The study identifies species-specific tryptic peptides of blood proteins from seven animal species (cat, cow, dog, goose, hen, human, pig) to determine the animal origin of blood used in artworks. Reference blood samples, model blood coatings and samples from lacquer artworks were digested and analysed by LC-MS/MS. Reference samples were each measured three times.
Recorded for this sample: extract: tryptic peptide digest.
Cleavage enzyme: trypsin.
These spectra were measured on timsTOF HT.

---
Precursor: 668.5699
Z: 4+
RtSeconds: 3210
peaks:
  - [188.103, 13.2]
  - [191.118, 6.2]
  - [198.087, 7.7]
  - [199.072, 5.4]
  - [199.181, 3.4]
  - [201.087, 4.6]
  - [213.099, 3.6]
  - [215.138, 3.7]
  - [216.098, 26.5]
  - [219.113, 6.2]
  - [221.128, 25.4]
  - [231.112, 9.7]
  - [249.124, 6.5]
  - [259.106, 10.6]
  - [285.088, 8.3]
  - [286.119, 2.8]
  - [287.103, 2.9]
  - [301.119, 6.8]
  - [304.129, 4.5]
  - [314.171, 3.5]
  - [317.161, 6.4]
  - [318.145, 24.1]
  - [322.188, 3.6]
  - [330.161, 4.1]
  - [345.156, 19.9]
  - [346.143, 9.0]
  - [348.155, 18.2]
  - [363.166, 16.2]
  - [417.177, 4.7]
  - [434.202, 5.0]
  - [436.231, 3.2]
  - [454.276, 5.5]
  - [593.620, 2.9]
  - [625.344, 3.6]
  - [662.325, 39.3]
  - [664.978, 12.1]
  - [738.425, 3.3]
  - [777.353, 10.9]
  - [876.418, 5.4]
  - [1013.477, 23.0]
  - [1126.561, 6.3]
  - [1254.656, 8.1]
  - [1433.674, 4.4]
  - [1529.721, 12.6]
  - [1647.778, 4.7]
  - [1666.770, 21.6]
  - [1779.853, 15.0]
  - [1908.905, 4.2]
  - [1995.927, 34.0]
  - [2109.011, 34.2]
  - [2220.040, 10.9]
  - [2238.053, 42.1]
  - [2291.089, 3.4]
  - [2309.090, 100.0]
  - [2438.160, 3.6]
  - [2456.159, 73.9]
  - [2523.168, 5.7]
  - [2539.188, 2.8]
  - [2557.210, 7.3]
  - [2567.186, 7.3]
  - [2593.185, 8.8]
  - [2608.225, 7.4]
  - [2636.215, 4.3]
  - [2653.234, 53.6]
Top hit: NTFAQLSELHC(cam)DKLHVDPENFR as its M+1 isotope
Assignment confidence: toss-up
Also possible: NTFAQ(deam)LSELHC(cam)DKLHVDPENFR - toss-up
Measured neutral mass: 2670.250 Da (M+1 peak)
Fragment assignments (first sequence): 662.325 [y5], 2109.011 [y17], 1995.927 [y16], 216.098 [b2], 221.128 [int TF-CO], 1013.477 [y8], 1666.770 [y13], 345.156 [b3-H2O], 363.166 [b3], 1779.853 [y14], 188.103 [a2], 1529.721 [y12], 2220.040 [y18-NH3], 777.353 [y6], 231.112 [int TF-H2O], 1254.656 [y10], 198.087 [b2-H2O], 249.124 [int TF], 1126.561 [y9], 219.113 [int FA], 191.118 [int FA-CO], 199.072 [b2-NH3], 876.418 [y7], 434.202 [b4], 417.177 [b4-NH3], 1908.905 [y15], 2438.160 [y20-NH3], 322.188 [y2], 2291.089 [y19-NH3], 436.231 [y3], 2539.188 [y21-NH3]